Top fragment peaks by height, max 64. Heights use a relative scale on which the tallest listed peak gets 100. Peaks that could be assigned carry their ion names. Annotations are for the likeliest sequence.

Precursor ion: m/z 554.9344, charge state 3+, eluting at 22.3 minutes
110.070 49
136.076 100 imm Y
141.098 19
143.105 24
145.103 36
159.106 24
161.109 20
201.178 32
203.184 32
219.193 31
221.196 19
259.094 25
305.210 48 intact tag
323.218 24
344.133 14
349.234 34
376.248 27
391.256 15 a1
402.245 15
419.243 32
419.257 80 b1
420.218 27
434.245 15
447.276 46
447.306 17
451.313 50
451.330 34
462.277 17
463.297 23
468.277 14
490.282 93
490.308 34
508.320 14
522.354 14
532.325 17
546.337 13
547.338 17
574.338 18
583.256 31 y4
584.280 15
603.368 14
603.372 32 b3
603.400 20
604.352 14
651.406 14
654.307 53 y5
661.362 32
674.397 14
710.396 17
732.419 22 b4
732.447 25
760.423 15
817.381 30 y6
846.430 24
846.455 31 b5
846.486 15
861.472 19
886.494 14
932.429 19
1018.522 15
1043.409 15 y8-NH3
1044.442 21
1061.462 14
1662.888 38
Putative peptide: [iTRAQ8plex]-NALENYAYNMR (prob. 99%)
Modifications: an iTRAQ 8-plex tag on the N-terminus
Error: -19.5 ppm
Cleavages seen: 6 of 10
Order not fixed by the main ion series: A2-L3, Y8-R11

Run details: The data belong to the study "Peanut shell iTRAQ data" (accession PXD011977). Species of origin: Arachis hypogaea. Experimental condition: run type: fraction series; material: shell; extract: high-pH reversed-phase peptide fraction; itraq channels: mixed treatment conditions. Proteins were subjected to digestion with trypsin. The instrument in this experiment was TripleTOF 5600.